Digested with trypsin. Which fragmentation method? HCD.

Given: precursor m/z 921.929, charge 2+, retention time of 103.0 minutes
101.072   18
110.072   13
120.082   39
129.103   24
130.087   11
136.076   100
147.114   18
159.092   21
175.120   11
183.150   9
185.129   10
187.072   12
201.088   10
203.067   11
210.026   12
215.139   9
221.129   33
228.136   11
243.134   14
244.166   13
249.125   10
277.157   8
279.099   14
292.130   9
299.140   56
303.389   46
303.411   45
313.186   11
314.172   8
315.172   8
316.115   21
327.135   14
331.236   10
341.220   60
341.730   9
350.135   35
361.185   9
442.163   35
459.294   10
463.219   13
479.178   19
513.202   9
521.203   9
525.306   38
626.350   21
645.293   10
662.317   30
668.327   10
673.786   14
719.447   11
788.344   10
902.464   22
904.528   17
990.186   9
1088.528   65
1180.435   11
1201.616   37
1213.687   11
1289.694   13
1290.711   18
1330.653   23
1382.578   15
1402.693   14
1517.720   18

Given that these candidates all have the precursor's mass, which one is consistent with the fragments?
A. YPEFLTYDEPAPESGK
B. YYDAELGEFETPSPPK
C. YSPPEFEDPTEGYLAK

The answer is B, YYDAELGEFETPSPPK.

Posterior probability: 0.99
Peak labels: 120.08 [F immonium] | 129.10 [y1-H2O+] | 130.09 [y1-NH3+] | 136.08 [Y immonium] | 147.11 [y1+] | 187.07 [int. DA] | 201.09 [int. AE] | 215.14 [int. EL-CO] | 243.13 [int. EL] | 244.17 [y2+] | 279.10 [int. YD] | 299.14 [a2+] | 314.17 [int. AEL] | 316.12 [int. DAE] | 327.14 [b2+] | 341.22 [y3+] | 350.14 [int. YDA] | 442.16 [b3+] | 479.18 [int. YDAE] | 513.20 [b4+] | 525.31 [y5+] | 626.35 [y6+] | 902.46 [y8+] | 1088.53 [y10+] | 1201.62 [y11+] | 1330.65 [y12+]